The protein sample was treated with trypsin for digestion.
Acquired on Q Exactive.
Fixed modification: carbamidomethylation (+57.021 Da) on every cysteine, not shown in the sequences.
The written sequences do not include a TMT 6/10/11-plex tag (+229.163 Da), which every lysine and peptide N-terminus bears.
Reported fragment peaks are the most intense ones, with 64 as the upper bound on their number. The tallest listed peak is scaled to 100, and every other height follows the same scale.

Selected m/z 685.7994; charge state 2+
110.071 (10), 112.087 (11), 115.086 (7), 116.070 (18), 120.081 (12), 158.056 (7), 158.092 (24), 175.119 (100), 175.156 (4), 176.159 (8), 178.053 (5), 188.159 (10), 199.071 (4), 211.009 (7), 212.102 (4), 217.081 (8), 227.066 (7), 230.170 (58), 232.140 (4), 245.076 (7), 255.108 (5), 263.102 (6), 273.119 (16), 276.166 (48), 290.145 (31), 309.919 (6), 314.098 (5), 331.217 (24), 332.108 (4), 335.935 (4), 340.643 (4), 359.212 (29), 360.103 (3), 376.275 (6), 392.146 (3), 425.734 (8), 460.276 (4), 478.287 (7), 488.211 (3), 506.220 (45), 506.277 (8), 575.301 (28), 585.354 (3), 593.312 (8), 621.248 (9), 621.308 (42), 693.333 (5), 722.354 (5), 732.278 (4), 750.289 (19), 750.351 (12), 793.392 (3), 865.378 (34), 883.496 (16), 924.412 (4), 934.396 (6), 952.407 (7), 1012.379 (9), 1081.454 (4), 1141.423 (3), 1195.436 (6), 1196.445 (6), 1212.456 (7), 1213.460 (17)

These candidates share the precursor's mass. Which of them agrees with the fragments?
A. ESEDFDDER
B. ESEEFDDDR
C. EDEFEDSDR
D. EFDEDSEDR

D.

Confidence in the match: confident, 99%
Labelled peaks: 175.119: y1; 290.145: y2; 506.220: y4; 621.248: y5; 750.289: y6; 1012.379: y8; 359.212: b1; 506.277: b2; 621.308: b3; 750.351: b4; 865.378: b5; 952.407: b6; 1081.454: b7; 158.092: y1-NH3; 273.119: y2-NH3; 488.211: y4-H2O; 732.278: y6-H2O; 934.396: b6-H2O; 331.217: a1; 478.287: a2; 593.312: a3; 722.354: a4; 924.412: a6; 199.071: SE-H2O internal; 217.081: SE internal; 227.066: DE-H2O internal; 245.076: DE internal; 263.102: FD internal; 314.098: EDS-H2O internal; 332.108: EDS internal; 360.103: DED internal; 392.146: FDE internal; 112.087: imm(R-NH3); 120.081: imm(F); 230.170: cleaved tag